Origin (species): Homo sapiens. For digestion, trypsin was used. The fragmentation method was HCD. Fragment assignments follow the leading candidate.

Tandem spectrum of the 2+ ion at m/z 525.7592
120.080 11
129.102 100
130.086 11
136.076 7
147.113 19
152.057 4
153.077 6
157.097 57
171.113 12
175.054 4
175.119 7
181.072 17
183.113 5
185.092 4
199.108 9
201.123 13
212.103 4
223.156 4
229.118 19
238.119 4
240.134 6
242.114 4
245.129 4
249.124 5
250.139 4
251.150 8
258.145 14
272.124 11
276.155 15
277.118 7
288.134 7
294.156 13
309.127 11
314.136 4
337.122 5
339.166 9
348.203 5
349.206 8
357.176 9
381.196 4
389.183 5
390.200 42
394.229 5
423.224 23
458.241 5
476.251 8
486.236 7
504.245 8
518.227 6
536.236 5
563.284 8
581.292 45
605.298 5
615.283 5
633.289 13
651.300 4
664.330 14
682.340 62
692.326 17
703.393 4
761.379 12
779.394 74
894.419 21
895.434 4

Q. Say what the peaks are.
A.
129.10,a1
779.39,y7
682.34,y6
157.10,b1
581.29,y5
390.20,y7²⁺
423.22,y3
894.42,y8
147.11,y1
276.16,y2
664.33,y6-H2O
258.15,y2-H2O
633.29,internal PTGTFE
171.11,internal PT-CO
761.38,y7-H2O
130.09,y1-NH3
120.08,immonium F
272.12,b2
199.11,internal PT
357.18,internal PTGT
504.25,internal PTGTF
563.28,y5-H2O
277.12,internal FE
249.12,internal TF
381.20,y7-H2O²⁺
314.14,internal DPT

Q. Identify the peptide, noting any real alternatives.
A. [Carbamyl]-LDPTGTFEK
Assignment confidence: 99%